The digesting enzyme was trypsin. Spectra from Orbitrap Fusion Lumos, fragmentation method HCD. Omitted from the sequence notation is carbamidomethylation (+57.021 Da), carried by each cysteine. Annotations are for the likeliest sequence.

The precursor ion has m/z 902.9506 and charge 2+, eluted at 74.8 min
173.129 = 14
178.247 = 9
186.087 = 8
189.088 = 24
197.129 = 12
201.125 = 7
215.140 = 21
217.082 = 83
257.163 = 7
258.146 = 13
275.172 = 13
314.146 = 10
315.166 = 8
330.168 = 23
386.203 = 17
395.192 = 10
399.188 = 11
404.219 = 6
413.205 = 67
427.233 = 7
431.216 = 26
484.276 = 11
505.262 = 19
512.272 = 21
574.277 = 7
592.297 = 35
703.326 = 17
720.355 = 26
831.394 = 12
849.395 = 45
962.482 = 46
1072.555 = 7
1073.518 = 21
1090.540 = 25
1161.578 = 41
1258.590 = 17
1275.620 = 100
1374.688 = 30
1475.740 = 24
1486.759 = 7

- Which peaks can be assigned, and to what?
  y11 at 1275.620, b2 at 217.082, b4-H2O at 413.205, y8 at 962.482, y7 at 849.395, y10 at 1161.578, y5 at 592.297, y12 at 1374.688, b4 at 431.216, y6 at 720.355, y9 at 1090.540, y13 at 1475.740, a2 at 189.088, b3 at 330.168, b5-H2O at 512.272, internal-IT at 215.140, y9-NH3 at 1073.518, y4 at 505.262, y11-NH3 at 1258.590, y6-NH3 at 703.326, y3-H2O at 386.203, internal-TV-CO at 173.129, y2-NH3 at 258.146, y2 at 275.172, internal-IT-H2O at 197.129, y7-H2O at 831.394, internal-NAQ at 314.146, internal-TVN at 315.166, internal-NA at 186.087, y2-H2O at 257.163, internal-NAQL at 427.233, internal-TV at 201.125, y3 at 404.219

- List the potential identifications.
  {"SEITVNAQLEQSTEQK": "99%"}

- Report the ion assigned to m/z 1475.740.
  m/z 1475.740 is identified as y13, representing the last 13 residues (TVNAQLEQSTEQK), charge 1+.

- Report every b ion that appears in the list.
  b2, b3 and b4.

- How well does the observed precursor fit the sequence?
  m/z (calc) = 902.9498; error = +0.9 ppm.

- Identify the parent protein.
  Vitellogenin-5 (vit-5, P06125), residues 1165 to 1180.